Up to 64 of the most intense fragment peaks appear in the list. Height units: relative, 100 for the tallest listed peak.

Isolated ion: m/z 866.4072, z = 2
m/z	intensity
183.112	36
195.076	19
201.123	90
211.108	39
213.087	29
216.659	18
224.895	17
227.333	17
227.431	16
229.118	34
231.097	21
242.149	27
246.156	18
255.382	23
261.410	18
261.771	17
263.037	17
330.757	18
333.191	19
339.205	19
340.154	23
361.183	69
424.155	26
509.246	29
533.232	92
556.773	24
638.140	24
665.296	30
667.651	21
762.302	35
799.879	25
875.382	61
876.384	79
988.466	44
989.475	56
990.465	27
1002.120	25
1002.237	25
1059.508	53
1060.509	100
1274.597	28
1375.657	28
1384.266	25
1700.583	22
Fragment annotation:
y3: 361.183
y5: 533.232
y7: 762.302
y8: 875.382
y9: 988.466
y10: 1059.508
b2: 229.118
b2-H2O: 211.108
b3-H2O: 340.154
a2: 201.123
Plausible peptides: {"EVETDVAIINDGDADR": "90%"}
Mods: none
Formula: C70H114N20O31
Monoisotopic mass: 1730.7959 Da
Error: +2.3 ppm
Bonds covered: 7 of 15
Protein match: Phosphoglucomutase/phosphomannomutase family protein (CT0279, Q8KFP3)
Organism: Chlorobaculum tepidum
Residues the ladder does not order: E1-V2, E3-V6, N10-D11, G12-D13, A14-R16

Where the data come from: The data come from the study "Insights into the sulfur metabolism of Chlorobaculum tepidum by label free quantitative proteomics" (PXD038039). The sample under study is from Chlorobaculum tepidum TLS. Proteins were proteolysed with trypsin. Fragmentation = HCD.